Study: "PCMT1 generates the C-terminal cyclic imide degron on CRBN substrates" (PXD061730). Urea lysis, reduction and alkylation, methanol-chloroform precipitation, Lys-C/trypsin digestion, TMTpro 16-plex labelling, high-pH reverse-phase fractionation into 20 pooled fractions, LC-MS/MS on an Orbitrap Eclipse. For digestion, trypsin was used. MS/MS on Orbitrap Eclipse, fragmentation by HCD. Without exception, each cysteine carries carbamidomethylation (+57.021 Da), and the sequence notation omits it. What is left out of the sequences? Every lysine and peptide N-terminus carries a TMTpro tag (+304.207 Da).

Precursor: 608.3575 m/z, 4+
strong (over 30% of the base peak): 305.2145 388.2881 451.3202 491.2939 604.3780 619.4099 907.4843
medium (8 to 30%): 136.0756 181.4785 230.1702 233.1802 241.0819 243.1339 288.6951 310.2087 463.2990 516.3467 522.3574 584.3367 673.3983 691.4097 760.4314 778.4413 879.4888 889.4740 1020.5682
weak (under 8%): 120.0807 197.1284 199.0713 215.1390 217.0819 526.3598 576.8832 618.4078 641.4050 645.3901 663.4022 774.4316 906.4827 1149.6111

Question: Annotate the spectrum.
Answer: 451.3202 is y1 +K, 522.3574 is y2 +A, 619.4099 is y3 +P, 310.2087 is y3(2+), 526.3598 is y4(2+) +K, 576.8832 is y5(2+) +T, 641.4050 is y6(2+) +E, 491.2939 is b1 +W, 604.3780 is b2 +L, 691.4097 is b3 +S, 778.4413 is b4 +S, 907.4843 is b5 +E, 1020.5682 is b6 +I, 1149.6111 is b7 +E, 673.3983 is b3-H2O, 760.4314 is b4-H2O, 889.4740 is b5-H2O, 463.2990 is a1, 879.4888 is a5, 199.0713 is internal SE-H2O, 215.1390 is internal EI-CO, 217.0819 is internal SE, 243.1339 is internal EI, 645.3901 is internal ETK-H2O, 663.4022 is internal ETK, 305.2145 is tag ion

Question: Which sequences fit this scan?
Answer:
* WLSSEIEETKPAK	99%

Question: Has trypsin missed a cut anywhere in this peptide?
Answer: Missed cleavages: none.

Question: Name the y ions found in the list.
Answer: y1, y2, y3, y4, y5 and y6.